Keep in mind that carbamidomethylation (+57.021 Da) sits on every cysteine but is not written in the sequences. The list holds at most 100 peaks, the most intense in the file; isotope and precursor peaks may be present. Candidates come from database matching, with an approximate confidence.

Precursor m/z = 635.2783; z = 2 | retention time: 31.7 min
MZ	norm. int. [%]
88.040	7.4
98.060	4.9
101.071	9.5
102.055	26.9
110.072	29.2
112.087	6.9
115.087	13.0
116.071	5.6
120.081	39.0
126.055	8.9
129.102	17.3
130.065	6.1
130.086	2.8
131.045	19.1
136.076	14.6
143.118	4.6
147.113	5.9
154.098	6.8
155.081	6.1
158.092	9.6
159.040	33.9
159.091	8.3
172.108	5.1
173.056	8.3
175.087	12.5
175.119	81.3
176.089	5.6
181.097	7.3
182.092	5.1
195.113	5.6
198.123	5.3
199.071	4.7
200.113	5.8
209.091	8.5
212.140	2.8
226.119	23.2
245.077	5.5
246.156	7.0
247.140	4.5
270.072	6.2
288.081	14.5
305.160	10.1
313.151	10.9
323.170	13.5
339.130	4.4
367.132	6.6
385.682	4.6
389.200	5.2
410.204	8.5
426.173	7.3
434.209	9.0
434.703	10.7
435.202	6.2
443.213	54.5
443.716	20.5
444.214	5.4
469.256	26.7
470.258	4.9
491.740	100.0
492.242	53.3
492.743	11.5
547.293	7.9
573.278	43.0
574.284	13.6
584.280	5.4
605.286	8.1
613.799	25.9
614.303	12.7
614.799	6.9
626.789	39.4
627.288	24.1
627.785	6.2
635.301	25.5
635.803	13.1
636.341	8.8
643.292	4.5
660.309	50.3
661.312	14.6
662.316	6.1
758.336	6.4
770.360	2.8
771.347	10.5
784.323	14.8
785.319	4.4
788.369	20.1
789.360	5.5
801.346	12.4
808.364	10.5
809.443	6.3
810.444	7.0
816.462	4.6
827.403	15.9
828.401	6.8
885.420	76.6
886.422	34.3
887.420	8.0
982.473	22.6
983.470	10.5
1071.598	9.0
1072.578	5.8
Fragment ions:
175.12 → y(1)
573.28 → y(4)
660.31 → y(5)
788.37 → y(6)
885.42 → y(7)
443.21 → y(7)++
982.47 → y(8)
491.74 → y(8)++
159.04 → b(1)
288.08 → b(2)
158.09 → y(1)-NH3
770.36 → y(6)-H2O
771.35 → y(6)-NH3
385.68 → y(6)-H2O++
434.21 → y(7)-H2O++
434.70 → y(7)-NH3++
270.07 → b(2)-H2O
131.05 → a(1)
195.11 → int(PP)
198.12 → int(PQ-CO)
226.12 → int(PQ)
313.15 → int(PQS)
323.17 → int(PPQ)
410.20 → int(PPQS)
88.04 → imm(D)
101.07 → imm(Q)
102.06 → imm(E)
112.09 → imm(R-NH3)
159.09 → imm(W)
435.20 → y(7)-NH3++ isotope
443.72 → y(7)++ isotope
444.21 → y(7)++ 2nd isotope
492.24 → y(8)++ isotope
492.74 → y(8)++ 2nd isotope
574.28 → y(4) isotope
661.31 → y(5) isotope
662.32 → y(5) 2nd isotope
886.42 → y(7) isotope
887.42 → y(7) 2nd isotope
983.47 → y(8) isotope
Possible sequences:
* [Carbamyl]-DEPPQSPWDR, 0.99
Theoretical neutral mass: 1268.5422 Da; Error: -0.1 ppm; Bonds covered: 7 of 9; Protein match: Apolipoprotein A-I (APOA1, P02647); Protein's organism: Homo sapiens; Precursor neutral mass: 1268.542 Da

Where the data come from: Organism: Homo sapiens. Experimental condition: material: lung tissue; clinical group: adjacent non-tumor lung; method: label-free LC-MS/MS, Q Exactive, basic reversed-phase fractionation; fraction: bRPLC fraction 11. Fragmented by HCD.